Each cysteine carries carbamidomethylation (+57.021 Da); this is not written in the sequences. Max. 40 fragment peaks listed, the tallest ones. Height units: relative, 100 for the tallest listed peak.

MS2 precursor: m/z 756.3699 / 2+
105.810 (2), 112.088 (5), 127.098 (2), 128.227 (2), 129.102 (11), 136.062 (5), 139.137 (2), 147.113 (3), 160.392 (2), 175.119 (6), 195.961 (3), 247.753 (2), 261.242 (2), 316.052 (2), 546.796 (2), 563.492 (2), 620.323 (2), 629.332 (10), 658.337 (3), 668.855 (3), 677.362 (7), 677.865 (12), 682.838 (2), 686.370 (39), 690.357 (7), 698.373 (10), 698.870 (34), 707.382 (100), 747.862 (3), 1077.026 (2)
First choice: no confident match

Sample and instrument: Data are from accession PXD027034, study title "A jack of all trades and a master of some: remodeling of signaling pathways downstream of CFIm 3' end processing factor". The specimen is from Homo sapiens. The sample: material: cultured cells (cell line). MS/MS acquired on Q Exactive HF.